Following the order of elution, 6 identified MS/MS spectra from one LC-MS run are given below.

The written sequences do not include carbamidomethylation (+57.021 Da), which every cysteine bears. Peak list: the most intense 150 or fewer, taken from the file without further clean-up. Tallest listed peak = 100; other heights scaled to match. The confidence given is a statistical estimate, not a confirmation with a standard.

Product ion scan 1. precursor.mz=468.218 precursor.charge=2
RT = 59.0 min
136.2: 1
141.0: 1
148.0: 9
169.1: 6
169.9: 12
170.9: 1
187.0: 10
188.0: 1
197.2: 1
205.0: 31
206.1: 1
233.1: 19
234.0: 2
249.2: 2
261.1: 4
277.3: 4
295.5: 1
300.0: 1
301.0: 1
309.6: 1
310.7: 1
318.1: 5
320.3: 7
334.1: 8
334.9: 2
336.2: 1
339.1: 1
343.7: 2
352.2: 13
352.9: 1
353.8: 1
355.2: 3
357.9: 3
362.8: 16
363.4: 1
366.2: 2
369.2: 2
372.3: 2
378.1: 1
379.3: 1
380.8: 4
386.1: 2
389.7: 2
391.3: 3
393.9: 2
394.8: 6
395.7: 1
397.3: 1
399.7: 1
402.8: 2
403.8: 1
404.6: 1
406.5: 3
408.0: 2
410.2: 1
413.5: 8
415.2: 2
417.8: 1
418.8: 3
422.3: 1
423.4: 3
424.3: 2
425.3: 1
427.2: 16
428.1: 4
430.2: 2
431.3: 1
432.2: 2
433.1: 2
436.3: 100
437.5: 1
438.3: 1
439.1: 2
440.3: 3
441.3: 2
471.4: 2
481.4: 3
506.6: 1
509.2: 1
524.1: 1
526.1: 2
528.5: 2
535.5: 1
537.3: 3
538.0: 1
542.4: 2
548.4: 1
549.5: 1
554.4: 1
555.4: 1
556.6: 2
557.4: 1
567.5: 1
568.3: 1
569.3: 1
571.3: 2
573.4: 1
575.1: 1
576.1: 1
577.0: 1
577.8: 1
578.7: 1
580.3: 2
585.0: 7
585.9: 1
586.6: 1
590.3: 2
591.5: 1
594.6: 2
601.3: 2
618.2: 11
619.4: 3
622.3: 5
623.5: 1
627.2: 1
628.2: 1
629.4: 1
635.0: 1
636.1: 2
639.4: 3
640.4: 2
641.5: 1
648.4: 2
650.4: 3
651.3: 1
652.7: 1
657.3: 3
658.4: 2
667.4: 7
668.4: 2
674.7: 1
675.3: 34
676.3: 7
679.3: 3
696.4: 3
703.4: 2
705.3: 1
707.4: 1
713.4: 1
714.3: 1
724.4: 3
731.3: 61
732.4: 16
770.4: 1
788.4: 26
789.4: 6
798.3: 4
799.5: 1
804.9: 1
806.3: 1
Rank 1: M[+15.9949]IGHYLGE - near certain, 99%
Residues the ladder does not order: M1-I2, G3-L6
Assignments: 148.0 y1; 187.0 y2-H2O; 205.0 y2; 233.1 a2; 261.1 b2; 427.2 a4; 618.2 y5 or b5; 657.3 y6-H2O; 658.4 y6-H2O isotope; 675.3 y6; 676.3 y6 isotope; 731.3 b6; 732.4 b6 isotope; 788.4 y7 or b7

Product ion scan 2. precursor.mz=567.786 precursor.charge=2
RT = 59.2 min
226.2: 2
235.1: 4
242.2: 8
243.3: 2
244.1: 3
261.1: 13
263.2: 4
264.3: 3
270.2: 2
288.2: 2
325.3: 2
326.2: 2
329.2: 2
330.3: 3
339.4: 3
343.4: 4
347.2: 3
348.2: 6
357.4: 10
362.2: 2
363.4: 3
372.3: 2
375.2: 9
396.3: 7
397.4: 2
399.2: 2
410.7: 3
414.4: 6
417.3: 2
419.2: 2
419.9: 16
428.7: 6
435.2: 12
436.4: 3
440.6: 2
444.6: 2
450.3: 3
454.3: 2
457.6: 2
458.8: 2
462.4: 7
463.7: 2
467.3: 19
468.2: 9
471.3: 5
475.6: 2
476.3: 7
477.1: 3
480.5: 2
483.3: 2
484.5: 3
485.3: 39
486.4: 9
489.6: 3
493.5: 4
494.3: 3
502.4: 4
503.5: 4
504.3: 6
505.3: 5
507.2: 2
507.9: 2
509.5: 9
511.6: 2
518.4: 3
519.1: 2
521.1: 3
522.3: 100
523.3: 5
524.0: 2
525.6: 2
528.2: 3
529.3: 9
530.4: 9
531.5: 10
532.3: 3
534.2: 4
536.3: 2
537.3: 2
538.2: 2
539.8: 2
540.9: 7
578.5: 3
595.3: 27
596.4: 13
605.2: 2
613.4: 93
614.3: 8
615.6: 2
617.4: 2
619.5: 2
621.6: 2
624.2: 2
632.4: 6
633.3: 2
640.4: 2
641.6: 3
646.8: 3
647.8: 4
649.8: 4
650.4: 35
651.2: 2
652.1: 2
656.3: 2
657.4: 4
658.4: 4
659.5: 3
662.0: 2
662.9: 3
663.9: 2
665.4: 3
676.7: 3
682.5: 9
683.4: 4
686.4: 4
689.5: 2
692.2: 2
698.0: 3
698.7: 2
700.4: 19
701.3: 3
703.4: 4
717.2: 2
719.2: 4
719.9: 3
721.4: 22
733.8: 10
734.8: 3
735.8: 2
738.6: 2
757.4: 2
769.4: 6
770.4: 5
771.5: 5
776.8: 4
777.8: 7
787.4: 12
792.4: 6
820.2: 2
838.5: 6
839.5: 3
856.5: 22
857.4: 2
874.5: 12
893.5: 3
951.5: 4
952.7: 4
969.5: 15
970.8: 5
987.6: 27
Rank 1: LQTAAQSSSLE - near certain, 99%
Taxon: Schizosaccharomyces pombe | Residues the ladder does not order: L1-Q2
Assignments: 242.2 b2; 261.1 y2; 326.2 b3-NH3; 348.2 y3; 396.3 b4-H2O; 397.4 b4-H2O isotope; 414.4 b4; 435.2 y4; 436.4 y4 isotope; 467.3 b5-H2O; 485.3 b5; 486.4 b5 isotope; 504.3 y5-H2O; 522.3 y5; 523.3 y5 isotope; 595.3 b6-H2O; 613.4 b6; 614.3 b6 isotope; 650.4 y6; 651.2 y6 isotope; 682.5 b7-H2O; 700.4 b7; 701.3 b7 isotope; 703.4 y7-H2O; 721.4 y7; 769.4 b8-H2O; 787.4 b8; 792.4 y8; 856.5 b9-H2O; 874.5 b9; 893.5 y9; 969.5 b10-H2O; 987.6 b10

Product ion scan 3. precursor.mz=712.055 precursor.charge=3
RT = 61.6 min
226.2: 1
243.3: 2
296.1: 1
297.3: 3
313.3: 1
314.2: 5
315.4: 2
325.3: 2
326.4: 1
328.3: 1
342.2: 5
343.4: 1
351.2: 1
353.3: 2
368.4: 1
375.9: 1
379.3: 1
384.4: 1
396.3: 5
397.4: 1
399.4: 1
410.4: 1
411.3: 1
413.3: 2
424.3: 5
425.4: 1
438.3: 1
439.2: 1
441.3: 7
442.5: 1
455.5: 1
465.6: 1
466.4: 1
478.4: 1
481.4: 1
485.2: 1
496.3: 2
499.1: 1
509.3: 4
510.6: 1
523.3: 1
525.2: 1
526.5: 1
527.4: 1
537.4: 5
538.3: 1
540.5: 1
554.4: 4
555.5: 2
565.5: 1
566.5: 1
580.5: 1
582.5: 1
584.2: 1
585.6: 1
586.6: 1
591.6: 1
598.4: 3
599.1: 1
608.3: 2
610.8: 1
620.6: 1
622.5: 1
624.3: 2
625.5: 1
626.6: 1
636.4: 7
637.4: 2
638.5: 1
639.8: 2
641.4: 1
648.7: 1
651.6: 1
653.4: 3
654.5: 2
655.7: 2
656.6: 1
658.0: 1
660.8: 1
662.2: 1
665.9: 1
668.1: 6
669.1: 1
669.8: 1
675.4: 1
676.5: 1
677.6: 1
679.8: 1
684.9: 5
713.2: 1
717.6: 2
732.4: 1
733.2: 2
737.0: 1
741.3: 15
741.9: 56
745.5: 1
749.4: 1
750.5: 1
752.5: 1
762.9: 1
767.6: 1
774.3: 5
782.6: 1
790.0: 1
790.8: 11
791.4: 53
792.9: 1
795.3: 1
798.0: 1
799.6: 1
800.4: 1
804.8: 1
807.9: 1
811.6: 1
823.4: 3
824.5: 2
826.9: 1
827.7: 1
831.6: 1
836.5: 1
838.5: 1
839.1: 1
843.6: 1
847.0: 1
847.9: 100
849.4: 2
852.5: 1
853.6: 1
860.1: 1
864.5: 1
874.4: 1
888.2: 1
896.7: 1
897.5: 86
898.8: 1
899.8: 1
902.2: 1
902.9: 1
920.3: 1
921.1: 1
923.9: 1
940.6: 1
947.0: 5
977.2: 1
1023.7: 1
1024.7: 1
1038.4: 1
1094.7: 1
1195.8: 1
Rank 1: AGNVVIVGGGDTATVAKKYGKE - near certain, 99%
Taxon: Schizosaccharomyces pombe | Residues the ladder does not order: A1-V4, G8-V15, A16-K17, K18-E22
Assignments: 314.2 a4; 342.2 b4; 424.3 b5-NH3; 425.4 b5-NH3 isotope; 441.3 b5; 442.5 b5 isotope; 537.4 b6-NH3; 538.3 b6-NH3 isotope; 554.4 b6; 555.5 b6 isotope; 624.3 y5; 636.4 b7-NH3; 637.4 b7-NH3 isotope; 653.4 b7; 654.5 b7 isotope; 741.3 y15++; 790.8 y16++; 823.4 y7; 847.9 y17++; 897.5 y18++

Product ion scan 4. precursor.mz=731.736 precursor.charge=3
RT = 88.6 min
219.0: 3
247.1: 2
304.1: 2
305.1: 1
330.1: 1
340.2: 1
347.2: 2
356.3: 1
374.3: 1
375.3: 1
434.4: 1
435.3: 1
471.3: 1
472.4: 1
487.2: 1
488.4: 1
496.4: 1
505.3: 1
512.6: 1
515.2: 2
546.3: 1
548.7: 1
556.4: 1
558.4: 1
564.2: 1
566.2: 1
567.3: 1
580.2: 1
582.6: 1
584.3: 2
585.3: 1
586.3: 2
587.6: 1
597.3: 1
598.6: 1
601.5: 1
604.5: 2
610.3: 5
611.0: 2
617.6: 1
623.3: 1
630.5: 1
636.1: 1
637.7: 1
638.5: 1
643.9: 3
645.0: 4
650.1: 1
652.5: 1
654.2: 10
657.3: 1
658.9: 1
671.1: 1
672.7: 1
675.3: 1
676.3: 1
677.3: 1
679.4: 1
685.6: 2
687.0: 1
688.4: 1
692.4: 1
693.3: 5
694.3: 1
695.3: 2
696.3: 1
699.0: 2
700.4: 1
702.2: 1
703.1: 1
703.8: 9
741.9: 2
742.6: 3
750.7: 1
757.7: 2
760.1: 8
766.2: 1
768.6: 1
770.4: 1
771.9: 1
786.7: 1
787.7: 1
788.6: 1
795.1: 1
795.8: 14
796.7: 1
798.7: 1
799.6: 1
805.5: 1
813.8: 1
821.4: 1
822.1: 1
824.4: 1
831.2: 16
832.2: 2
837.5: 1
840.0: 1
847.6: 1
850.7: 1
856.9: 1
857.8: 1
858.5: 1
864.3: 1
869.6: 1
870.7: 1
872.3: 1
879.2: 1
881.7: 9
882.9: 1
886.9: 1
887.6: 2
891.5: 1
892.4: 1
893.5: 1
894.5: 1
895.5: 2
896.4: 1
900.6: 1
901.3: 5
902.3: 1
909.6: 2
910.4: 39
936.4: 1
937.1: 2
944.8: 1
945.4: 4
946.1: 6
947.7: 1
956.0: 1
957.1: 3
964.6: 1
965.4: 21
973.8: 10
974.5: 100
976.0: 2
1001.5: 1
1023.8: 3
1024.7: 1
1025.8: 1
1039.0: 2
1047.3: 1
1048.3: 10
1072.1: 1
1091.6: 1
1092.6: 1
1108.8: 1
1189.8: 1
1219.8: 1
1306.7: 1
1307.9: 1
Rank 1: VFGAGTAALVSPVKAINYKGTE - near certain, 99%
Taxon: Schizosaccharomyces pombe | Residues the ladder does not order: F2-G3, P12-K14, N17-E22
Assignments: 219.0 a2; 304.1 b3; 610.3 y11++; 645.0 y12-H2O++; 654.2 y12++; 685.6 b15++; 699.0 y21+++; 703.8 y13++; 741.9 b16++; 760.1 y14++; 795.8 y15++; 831.2 y16++; 881.7 y17++; 887.6 b10; 895.5 y8; 896.4 y8 isotope; 910.4 y18++; 945.4 y19++; 965.4 y20-H2O++ or y20-NH3++; 974.5 b11 or y20++

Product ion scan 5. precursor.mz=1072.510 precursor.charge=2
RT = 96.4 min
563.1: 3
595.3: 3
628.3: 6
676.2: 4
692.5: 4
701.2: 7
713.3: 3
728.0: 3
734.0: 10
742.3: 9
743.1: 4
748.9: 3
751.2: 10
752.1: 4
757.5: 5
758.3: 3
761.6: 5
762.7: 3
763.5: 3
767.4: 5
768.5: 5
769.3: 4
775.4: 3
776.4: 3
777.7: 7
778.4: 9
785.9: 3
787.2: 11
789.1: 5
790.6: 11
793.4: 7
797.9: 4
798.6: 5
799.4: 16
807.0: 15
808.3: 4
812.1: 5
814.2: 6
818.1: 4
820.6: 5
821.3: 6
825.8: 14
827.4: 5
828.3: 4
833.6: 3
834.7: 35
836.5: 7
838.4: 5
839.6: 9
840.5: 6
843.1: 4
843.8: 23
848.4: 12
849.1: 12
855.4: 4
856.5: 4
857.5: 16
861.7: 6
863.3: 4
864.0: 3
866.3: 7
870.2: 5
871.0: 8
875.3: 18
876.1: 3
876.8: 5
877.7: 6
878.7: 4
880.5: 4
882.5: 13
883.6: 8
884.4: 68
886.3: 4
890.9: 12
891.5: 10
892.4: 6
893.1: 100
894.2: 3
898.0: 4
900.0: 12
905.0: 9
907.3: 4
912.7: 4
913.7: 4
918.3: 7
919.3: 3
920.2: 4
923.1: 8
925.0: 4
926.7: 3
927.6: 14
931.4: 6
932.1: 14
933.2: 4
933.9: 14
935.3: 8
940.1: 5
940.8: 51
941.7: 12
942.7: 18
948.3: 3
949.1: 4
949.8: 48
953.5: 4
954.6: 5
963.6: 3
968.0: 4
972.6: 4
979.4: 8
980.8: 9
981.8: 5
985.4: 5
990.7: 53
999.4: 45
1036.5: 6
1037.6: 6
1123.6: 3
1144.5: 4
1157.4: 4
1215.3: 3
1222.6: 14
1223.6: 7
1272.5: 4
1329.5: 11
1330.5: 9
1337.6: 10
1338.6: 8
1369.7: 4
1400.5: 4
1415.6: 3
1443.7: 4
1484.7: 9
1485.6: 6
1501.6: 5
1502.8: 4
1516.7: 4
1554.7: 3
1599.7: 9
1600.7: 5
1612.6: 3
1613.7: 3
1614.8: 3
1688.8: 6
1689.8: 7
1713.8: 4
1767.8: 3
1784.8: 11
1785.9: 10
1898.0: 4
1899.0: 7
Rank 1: VLATAGDTHLGGEDFDNALVE - near certain, 99%
Taxon: Schizosaccharomyces pombe | Residues the ladder does not order: V1-A5, G6-D7, G12-E13
Assignments: 628.3 b7; 838.4 a9; 848.4 b9-H2O; 857.5 b17++; 866.3 b9; 893.1 b18++; 949.8 b19++; 979.4 b10; 999.4 b20++; 1036.5 b11; 1222.6 b13; 1223.6 b13 isotope; 1337.6 b14; 1338.6 b14 isotope; 1415.6 y13; 1484.7 b15; 1485.6 b15 isotope; 1516.7 y14; 1599.7 b16; 1600.7 b16 isotope; 1688.8 y16; 1689.8 y16 isotope; 1713.8 b17; 1767.8 b18-NH3; 1784.8 b18; 1785.9 b18 isotope; 1898.0 b19

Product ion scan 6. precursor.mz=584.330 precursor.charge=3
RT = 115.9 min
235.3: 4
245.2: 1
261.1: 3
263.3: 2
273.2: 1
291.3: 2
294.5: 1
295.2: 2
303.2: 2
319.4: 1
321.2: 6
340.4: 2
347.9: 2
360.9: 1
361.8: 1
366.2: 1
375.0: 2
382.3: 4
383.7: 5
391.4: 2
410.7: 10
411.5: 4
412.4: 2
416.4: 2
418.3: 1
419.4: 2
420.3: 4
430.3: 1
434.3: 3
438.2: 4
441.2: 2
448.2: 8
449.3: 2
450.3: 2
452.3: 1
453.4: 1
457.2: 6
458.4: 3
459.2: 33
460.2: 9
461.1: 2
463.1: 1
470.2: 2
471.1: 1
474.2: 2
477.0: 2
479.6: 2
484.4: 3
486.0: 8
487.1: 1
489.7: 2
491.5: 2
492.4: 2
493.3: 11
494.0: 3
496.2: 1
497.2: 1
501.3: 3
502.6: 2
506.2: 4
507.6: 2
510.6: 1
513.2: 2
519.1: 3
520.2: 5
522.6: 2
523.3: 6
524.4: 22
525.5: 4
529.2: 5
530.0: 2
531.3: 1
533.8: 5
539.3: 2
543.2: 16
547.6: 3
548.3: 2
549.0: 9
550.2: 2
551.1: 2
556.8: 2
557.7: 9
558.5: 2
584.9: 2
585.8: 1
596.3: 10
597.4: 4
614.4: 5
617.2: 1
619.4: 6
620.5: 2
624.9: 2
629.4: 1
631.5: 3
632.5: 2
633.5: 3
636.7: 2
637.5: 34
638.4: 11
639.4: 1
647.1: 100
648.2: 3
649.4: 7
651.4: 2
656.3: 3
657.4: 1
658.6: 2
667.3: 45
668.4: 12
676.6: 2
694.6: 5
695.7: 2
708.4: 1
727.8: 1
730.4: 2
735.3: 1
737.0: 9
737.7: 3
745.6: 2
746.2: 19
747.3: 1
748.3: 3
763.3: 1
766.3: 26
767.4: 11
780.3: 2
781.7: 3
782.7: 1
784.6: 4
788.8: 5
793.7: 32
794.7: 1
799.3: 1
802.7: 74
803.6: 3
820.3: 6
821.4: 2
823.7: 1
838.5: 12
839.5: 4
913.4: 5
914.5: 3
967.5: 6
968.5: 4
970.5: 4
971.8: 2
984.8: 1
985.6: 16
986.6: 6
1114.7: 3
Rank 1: PSILLLGSGFVAHPTLE - near certain, 99%
Taxon: Schizosaccharomyces pombe | Residues the ladder does not order: P1-L5, P14-T15
Assignments: 261.1 y2; 410.7 b9-H2O++; 448.2 y8-H2O++; 457.2 y8++; 459.2 y4; 460.2 y4 isotope; 486.0 y9++; 493.3 b10++; 524.4 b5; 525.5 b5 isotope; 529.2 y10++; 543.2 b11++; 549.0 y11-H2O++; 557.7 y11++; 596.3 y5; 597.4 y5 isotope; 614.4 y12++; 619.4 b6-H2O; 620.5 b6-H2O isotope; 637.5 b6; 638.4 b6 isotope; 647.1 b13++; 667.3 y6; 668.4 y6 isotope; 737.0 b15-H2O++; 746.2 b15++; 766.3 y7; 767.4 y7 isotope; 793.7 b16-H2O++; 802.7 b16++; 838.5 b9; 839.5 b9 isotope; 913.4 y8; 914.5 y8 isotope; 970.5 y9; 985.6 b10; 986.6 b10 isotope

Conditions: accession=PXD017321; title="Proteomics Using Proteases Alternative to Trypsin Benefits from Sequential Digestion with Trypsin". The sample under study is from Schizosaccharomyces pombe OY26. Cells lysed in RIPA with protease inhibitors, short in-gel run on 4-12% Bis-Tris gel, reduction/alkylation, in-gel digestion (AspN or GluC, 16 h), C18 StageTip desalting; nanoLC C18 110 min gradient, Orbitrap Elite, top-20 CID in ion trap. Conditions of this sample: strain: oy26; material: whole cell lysate; extract: in-gel digest with GluC. The digesting enzyme was Glu-C. Measured on LTQ Orbitrap Elite (CID). MS2 resolution: low (0.5 m/z tolerance).